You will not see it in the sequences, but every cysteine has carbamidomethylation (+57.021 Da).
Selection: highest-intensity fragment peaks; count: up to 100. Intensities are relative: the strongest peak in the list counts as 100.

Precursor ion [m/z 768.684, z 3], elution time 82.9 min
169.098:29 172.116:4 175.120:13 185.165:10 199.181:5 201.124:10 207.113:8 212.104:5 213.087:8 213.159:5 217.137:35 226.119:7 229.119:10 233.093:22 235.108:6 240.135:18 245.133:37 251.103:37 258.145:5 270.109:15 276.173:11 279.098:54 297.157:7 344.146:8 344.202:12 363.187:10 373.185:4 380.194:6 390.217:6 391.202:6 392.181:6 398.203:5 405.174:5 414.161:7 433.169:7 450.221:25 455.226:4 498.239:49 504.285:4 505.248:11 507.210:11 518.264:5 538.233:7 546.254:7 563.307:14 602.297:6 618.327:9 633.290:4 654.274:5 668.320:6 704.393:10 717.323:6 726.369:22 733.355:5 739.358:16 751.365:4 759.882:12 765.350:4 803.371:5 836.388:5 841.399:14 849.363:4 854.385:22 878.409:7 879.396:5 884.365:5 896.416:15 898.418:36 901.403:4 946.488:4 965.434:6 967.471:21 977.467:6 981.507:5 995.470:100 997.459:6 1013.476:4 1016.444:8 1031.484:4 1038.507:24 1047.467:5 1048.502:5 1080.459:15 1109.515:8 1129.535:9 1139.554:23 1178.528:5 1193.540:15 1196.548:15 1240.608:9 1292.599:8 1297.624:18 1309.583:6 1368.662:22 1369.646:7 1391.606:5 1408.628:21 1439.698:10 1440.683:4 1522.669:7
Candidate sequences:
1) YDLDFKNPDSNPGDYLSSEK: 99%
Modified residues: none
Molecular formula: C101H146N24O38
Calculated monoisotopic mass: 2303.0230 Da
Matched intensity: 50%
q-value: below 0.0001
Residues the ladder does not order: Y1-D2, P8-D9, S18-K20
Peak labels: 363.187 y3, 450.221 y4, 563.307 y5, 726.369 y6, 841.399 y7, 898.418 y8, 995.470 y9, 498.239 y9(2+), 1109.515 y10, 1196.548 y11, 1408.628 y13, 1522.669 y14, 1013.476 y18(2+), 279.098 b2, 392.181 b3, 507.210 b4, 654.274 b5, 896.416 b7, 1309.583 b11, 258.145 y2-H2O, 977.467 y9-H2O, 546.254 y10-H2O(2+), 1178.528 y11-H2O, 1391.606 y13-NH3, 765.350 b6-NH3, 878.409 b7-H2O, 879.396 b7-NH3, 251.103 a2, 201.124 internal LS, 212.104 internal NP, 213.087 internal PD, 229.119 internal DL, 270.109 internal PGD, 276.173 internal FK, 344.146 internal DLD, 390.217 internal FKN, 414.161 internal NPDS, 433.169 internal PGDY, 455.226 internal KNPD, 504.285 internal LDFK, 633.290 internal PGDYLS

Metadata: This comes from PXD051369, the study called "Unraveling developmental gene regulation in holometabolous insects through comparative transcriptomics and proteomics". The sample was taken from Bombyx mori. Experimental condition: material: whole animal; time: pupa, day 3 post-pupation; stage: pupa. enzyme=trypsin. These are HCD spectra acquired on Orbitrap Exploris 480.